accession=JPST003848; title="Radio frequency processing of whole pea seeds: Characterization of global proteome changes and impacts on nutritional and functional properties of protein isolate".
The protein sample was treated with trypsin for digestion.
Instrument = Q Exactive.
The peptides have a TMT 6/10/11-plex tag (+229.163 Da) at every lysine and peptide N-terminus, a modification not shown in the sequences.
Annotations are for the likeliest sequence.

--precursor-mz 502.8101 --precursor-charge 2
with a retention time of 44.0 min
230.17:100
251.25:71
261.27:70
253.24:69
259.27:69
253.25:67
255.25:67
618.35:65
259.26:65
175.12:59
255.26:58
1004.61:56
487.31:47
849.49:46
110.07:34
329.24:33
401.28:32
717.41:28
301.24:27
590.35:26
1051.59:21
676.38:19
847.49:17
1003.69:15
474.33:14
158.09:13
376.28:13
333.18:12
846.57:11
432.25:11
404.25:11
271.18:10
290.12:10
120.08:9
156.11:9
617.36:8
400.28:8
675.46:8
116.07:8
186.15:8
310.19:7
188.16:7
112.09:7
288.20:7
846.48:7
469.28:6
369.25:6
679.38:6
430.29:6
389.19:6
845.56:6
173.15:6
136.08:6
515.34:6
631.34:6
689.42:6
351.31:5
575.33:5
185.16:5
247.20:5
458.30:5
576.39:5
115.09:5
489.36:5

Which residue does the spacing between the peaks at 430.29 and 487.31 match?
A gap of 57.02 fits glycine (G), residue mass 57.02.

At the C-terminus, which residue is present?
R = arginine.

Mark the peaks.
y1+ +R 175.12, y2+ +L 288.20, y5+ +GMV 575.33, y6+ +T 676.38, b1+ +V 329.24, b2+ +T 430.29, b3+ +G 487.31, b4+ +M 618.35, b5+ +V 717.41, y1-NH3+ 158.09, y2-NH3+ 271.18, a1+ 301.24, a4+ 590.35, a5+ 689.42, p+ 1004.61, int TGM 290.12, int TGMV 389.19, Imm-R-NH3 112.09, intact tag 230.17

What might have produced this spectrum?
VTGMVLR (near certain, 99%)

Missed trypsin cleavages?
Missed sites: 0.

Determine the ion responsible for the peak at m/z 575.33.
The identity of the m/z 575.33 peak is y5+: the last 5 residues (GMVLR), charge 1+.

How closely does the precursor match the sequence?
The theoretical m/z is 502.8098, which gives an error of +0.5 ppm.

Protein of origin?
Proline iminopeptidase (KIW84_015630, A0A9D5H0P7, Pisum sativum), residues 201 to 207.